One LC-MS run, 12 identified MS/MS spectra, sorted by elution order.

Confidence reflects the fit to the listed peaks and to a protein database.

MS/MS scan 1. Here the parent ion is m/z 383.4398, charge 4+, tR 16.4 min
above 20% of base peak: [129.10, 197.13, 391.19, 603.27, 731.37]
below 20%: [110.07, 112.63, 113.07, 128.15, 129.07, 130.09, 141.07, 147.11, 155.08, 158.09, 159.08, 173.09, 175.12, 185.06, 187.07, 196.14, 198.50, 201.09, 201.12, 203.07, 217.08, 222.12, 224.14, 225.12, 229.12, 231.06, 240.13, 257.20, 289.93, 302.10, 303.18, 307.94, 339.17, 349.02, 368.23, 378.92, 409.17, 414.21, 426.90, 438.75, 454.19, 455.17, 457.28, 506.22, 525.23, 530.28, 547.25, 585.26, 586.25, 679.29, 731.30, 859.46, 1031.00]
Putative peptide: QLDDAEKKPDSER
Chance of being right: 99%
Next best: none
Precursor neutral mass: 1529.730 Da
Assignments: y1 +R at 175.12, y3 +SE at 391.19, y4 +D at 506.22, y5 +P at 603.27, y6 +K at 731.37, y7 +K at 859.46, y9^2 +AE at 530.28, y1-NH3 at 158.09, y5-H2O at 585.26, y5-NH3 at 586.25, b2-H2O at 224.14, b2-NH3 at 225.12, b3-H2O at 339.17, b4-H2O at 454.19, b4-NH3 at 455.17, b5-H2O at 525.23, int. DA-CO at 159.08, int. AE-CO at 173.09, int. DS-H2O at 185.06, int. DA at 187.07, int. AE at 201.09, int. LD-CO at 201.12, int. DS at 203.07, int. SE at 217.08, int. LD at 229.12, int. DD at 231.06, int. KK at 257.20, int. DDA at 302.10, int. AEKK at 457.28

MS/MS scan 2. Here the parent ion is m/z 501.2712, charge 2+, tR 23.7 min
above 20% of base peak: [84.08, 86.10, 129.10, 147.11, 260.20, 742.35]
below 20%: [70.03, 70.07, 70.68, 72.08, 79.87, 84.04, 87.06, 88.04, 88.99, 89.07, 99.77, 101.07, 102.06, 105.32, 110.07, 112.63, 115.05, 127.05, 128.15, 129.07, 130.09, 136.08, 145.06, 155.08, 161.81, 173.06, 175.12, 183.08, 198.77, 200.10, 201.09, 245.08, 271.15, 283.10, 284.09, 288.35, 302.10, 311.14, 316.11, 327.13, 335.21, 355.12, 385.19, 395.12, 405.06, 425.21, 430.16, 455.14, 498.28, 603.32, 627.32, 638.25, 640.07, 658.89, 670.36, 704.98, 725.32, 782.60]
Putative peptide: RNNLEDLK
Chance of being right: 99%
Next best: none
Precursor neutral mass: 1000.528 Da
Assignments: y1 +K at 147.11, y2 +L at 260.20, b2 +RN at 271.15, b3 +N at 385.19, b4 +L at 498.28, b5 +E at 627.32, b6 +D at 742.35, y1-H2O at 129.10, y1-NH3 at 130.09, b6-NH3 at 725.32, int. ED at 245.08, E-H2O immonium at 84.04, K-NH3 immonium at 84.08, L/I immonium at 86.10, N immonium at 87.06, D immonium at 88.04, E immonium at 102.06

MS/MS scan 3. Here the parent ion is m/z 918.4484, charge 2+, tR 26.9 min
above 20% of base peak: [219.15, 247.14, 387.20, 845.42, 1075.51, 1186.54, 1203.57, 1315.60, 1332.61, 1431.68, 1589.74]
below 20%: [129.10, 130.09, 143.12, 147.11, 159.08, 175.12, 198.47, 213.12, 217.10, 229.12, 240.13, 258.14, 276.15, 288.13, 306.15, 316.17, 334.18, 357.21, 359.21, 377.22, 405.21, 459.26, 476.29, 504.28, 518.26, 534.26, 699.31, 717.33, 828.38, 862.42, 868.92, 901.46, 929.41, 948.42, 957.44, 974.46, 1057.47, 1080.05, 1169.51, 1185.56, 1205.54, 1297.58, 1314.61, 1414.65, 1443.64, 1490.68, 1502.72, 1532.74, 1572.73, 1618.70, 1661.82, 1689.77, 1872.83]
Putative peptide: VFSAVEQTEGNRGNAEK
Chance of being right: 99%
Next best: none
Precursor neutral mass: 1834.882 Da
Assignments: y1 +K at 147.11, y2 +E at 276.15, y5 +GNA at 518.26, y8 +GNR at 845.42, y9 +E at 974.46, y10 +T at 1075.51, y11 +Q at 1203.57, y12 +E at 1332.61, y13 +V at 1431.68, y14 +A at 1502.72, y15 +S at 1589.74, y16^2 +F at 868.92, b2 +VF at 247.14, b3 +S at 334.18, b4 +A at 405.21, b5 +V at 504.28, b16 at 1689.77, y1-H2O at 129.10, y1-NH3 at 130.09, y2-H2O at 258.14, y9-NH3 at 957.44, y11-H2O at 1185.56, y11-NH3 at 1186.54, y12-H2O at 1314.61, y13-NH3 at 1414.65, y15-NH3 at 1572.73, b3-H2O at 316.17, b4-H2O at 387.20, a2 at 219.15, a4 at 377.22, a5 at 476.29, int. SA at 159.08, int. VE at 229.12, int. FSA-H2O at 288.13, int. FSA at 306.15

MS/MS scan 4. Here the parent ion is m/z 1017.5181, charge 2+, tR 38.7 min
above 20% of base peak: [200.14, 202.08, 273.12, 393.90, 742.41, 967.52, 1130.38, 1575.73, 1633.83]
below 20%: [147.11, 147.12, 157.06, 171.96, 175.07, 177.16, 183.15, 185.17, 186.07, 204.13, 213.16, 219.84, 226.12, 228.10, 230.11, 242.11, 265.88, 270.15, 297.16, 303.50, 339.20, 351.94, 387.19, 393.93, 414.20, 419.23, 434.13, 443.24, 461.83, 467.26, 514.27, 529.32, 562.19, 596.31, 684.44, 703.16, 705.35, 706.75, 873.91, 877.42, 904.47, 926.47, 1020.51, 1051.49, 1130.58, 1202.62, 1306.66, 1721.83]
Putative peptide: SNAKPSTFAYPQPLQQEK
Chance of being right: 90%
Next best: none
Precursor neutral mass: 2033.022 Da
Assignments: y1 +K at 147.11, y6 at 742.41, y8 +PQ at 967.52, y9 +Y at 1130.58, y14 at 1633.83, b2 +SN at 202.08, b3 +A at 273.12, y3-NH3 at 387.19, int. AK at 200.14, int. PQ at 226.12, int. QPL at 339.20, int. QPLQ at 467.26, int. PLQQE at 596.31

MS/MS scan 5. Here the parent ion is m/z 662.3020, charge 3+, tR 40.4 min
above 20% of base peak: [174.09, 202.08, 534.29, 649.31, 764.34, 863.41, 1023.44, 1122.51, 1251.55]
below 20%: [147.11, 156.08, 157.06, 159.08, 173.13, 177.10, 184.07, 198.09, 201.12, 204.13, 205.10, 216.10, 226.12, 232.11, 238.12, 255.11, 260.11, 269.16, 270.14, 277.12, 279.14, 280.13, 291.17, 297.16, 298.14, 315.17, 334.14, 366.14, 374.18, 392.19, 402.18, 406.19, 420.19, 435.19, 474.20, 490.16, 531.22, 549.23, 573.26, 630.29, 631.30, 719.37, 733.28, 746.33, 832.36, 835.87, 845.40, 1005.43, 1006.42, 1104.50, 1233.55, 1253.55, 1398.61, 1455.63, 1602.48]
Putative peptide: NSIGGTGFEVC(cam)VDDKDSGK
Chance of being right: 99%
Next best: none
Precursor neutral mass: 1983.884 Da
Assignments: y1 +K at 147.11, y2 +G at 204.13, y3 +S at 291.17, y4 +D at 406.19, y5 +K at 534.29, y6 +D at 649.31, y7 +D at 764.34, y8 +V at 863.41, y9 +C(cam) at 1023.44, y11 +EV at 1251.55, y12 +F at 1398.61, y13 +G at 1455.63, y16^2 +GGT at 835.87, b2 +NS at 202.08, b3 +I at 315.17, y6-H2O at 631.30, y7-H2O at 746.33, y8-H2O at 845.40, y9-H2O at 1005.43, y9-NH3 at 1006.42, y11-H2O at 1233.55, b2-H2O at 184.07, b3-H2O at 297.16, b3-NH3 at 298.14, a2 at 174.09, int. GT at 159.08, int. SI-CO at 173.13, int. GF-CO at 177.10, int. GGT-H2O at 198.09, int. SI at 201.12, int. GF at 205.10, int. GGT at 216.10, int. VC(cam)-CO at 232.11, int. VC(cam) at 260.11, int. FE at 277.12, int. GFE at 334.14, int. TGFE at 435.19, int. C(cam)VDD at 490.16

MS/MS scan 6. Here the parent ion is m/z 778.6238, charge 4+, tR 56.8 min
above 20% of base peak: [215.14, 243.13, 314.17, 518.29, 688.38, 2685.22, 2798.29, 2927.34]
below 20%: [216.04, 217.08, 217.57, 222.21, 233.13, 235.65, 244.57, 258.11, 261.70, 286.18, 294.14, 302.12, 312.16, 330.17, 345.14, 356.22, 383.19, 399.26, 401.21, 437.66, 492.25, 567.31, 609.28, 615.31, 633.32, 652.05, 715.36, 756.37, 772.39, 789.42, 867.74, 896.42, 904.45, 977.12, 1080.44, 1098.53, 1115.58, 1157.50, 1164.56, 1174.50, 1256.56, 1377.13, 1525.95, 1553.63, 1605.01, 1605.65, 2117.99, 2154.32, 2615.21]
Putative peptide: ALEISEQESAQREESYEETIRDLTER
Chance of being right: 90%
Next best: none
Precursor neutral mass: 3110.466 Da
Assignments: y4 at 518.29, y5 +D at 633.32, y6 +R at 789.42, y12^2 at 756.37, y22 at 2685.22, y23 +I at 2798.29, y24 +E at 2927.34, b3 +ALE at 314.17, y5-H2O at 615.31, y6-NH3 at 772.39, y9-NH3 at 1115.58, a3 at 286.18, int. SE at 217.08, int. LE at 243.13, int. EQ at 258.11, int. EIS-H2O at 312.16, int. EIS at 330.17, int. SEQ at 345.14, int. LEI at 356.22

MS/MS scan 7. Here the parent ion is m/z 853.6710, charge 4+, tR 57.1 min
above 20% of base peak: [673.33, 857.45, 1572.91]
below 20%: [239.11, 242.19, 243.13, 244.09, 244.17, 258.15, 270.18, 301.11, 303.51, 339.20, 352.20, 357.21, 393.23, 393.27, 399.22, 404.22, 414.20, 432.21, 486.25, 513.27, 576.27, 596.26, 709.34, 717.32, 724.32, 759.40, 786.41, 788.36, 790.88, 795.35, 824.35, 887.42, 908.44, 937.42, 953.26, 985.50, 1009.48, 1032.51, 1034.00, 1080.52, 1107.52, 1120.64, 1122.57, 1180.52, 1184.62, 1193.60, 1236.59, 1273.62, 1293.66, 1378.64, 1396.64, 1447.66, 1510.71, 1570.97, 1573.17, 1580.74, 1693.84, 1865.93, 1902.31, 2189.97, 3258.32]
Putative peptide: SSSGLVEWGTKDEAVTALALC(cam)NHQAIPNTEGR
Chance of being right: 90%
Next best: none
Precursor neutral mass: 3410.655 Da
Assignments: y5 at 576.27, y6 +P at 673.33, y7 +I at 786.41, y8 +A at 857.45, y9 +Q at 985.50, y10 +H at 1122.57, y11 +N at 1236.59, y12 +C(cam) at 1396.64, y14 +AL at 1580.74, y14^2 at 790.88, y15 +L at 1693.84, y17 +TA at 1865.93, b5 at 432.21, b14 at 1447.66, y12-H2O at 1378.64, b3-H2O at 244.09, b4-H2O at 301.11, b5-H2O at 414.20, b6-H2O at 513.27, a5 at 404.22, int. SGL at 258.15, int. GLV at 270.18, int. SGLV at 357.21, int. GLVE at 399.22

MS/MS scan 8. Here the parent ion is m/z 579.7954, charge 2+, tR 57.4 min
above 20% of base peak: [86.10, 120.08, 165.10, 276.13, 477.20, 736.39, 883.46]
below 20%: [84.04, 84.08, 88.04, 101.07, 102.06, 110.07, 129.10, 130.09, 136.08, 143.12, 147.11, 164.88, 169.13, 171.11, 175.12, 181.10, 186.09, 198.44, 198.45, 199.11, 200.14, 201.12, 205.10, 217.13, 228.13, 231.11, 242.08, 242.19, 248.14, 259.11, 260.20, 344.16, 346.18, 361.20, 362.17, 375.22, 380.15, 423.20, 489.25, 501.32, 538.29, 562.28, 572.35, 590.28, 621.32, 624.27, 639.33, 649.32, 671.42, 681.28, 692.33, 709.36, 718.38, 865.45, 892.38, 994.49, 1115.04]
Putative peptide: FQFPTYDLK
Chance of being right: 99%
Next best: none
Precursor neutral mass: 1157.576 Da
Assignments: y1 +K at 147.11, y2 +L at 260.20, y3 +D at 375.22, y4 +Y at 538.29, y5 +T at 639.33, y6 +P at 736.39, y7 +F at 883.46, b2 +FQ at 276.13, b3 +F at 423.20, y1-H2O at 129.10, y1-NH3 at 130.09, y2-H2O at 242.19, y5-H2O at 621.32, y6-H2O at 718.38, y7-H2O at 865.45, b2-NH3 at 259.11, a2 at 248.14, int. PT-CO at 171.11, int. PT-H2O at 181.10, int. PT at 199.11, int. PTY-H2O at 344.16, int. FPT at 346.18, int. PTY at 362.17, int. TYD at 380.15, int. PTYD at 477.20, int. PTYDL at 590.28, Q-NH3 immonium at 84.04, K-NH3 immonium at 84.08, L/I immonium at 86.10, D immonium at 88.04, Q immonium at 101.07, F immonium at 120.08, Y immonium at 136.08

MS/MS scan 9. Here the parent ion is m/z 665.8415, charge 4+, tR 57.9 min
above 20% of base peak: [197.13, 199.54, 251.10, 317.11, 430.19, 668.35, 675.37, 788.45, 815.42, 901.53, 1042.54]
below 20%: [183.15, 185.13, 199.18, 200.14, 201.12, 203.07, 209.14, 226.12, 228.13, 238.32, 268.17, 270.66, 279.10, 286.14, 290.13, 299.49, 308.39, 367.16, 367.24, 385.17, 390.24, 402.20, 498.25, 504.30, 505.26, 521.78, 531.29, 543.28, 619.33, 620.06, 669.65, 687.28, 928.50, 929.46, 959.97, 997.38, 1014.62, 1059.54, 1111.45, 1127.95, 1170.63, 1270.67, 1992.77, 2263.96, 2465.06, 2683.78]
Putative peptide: AIPVAVDHSNEDEIKNLFHQIDR
Chance of being right: 90%
Next best: none
Precursor neutral mass: 2659.337 Da
Assignments: y4 at 531.29, y5 +H at 668.35, y6 +F at 815.42, y7 +L at 928.50, y8 +N at 1042.54, y8^2 at 521.78, y9 +K at 1170.63, y15^2 at 929.46, b2 +AI at 185.13, int. PVA at 268.17, int. AVD at 286.14, int. PVAV at 367.24

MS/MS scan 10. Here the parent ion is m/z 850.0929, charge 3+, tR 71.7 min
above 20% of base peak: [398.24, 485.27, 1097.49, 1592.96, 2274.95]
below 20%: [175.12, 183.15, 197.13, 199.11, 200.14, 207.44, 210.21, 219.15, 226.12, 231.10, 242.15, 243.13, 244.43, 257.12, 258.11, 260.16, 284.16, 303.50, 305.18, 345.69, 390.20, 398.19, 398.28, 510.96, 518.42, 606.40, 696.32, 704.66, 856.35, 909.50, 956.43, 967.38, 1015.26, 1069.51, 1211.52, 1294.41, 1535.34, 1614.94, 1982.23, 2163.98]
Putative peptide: TEQEKNPEILLGVLQC(cam)FDESAK
Chance of being right: 90%
Next best: none
Precursor neutral mass: 2547.257 Da
Assignments: y3 +SAK at 305.18, y6 +FDE at 696.32, y7 +C(cam) at 856.35, y9 +LQ at 1097.49, b2 +TE at 231.10, b8 at 956.43, b9 +I at 1069.51, y2-H2O at 200.14, y8-NH3 at 967.38

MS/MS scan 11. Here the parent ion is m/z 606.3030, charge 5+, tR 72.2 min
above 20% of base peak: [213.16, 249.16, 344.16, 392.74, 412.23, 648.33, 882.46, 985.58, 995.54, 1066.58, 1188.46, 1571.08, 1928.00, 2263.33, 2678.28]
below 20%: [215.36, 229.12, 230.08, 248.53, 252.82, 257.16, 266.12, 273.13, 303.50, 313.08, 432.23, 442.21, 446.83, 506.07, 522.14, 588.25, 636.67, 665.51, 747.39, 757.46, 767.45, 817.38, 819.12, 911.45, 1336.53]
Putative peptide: VLYPLHYHVWNNDYM(ox)ALDELLHQK
Chance of being right: 90%
Next best: none
Precursor neutral mass: 3026.479 Da
Assignments: y3 +HQK at 412.23, y7 at 882.46, y8 +L at 995.54, y9 +A at 1066.58, b2 +VL at 213.16, y2-H2O at 257.16, b13-H2O^2 at 817.38, int. PLHYHV at 747.39

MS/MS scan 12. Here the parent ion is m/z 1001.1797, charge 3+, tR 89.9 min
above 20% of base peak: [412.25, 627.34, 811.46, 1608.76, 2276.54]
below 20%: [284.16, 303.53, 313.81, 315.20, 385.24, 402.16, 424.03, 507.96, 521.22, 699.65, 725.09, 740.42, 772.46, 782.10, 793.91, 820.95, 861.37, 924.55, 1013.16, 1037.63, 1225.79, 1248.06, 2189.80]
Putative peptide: EGSSEFELGNQEIGLLTC(cam)IIAISQPPAK
Chance of being right: 90%
Next best: none
Precursor neutral mass: 3000.517 Da
Assignments: y3 +PAK at 315.20, y4 +P at 412.25, y6 +SQ at 627.34, y7 +I at 740.42, y8 +A at 811.46, y9 +I at 924.55, y10 +I at 1037.63, b8-H2O at 861.37, int. GLLT at 385.24

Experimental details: The sample under study is from Schistosoma mansoni. Sample conditions: material: esophageal fragment; time: adult, 45 days after mouse infection. Proteins were subjected to digestion with trypsin.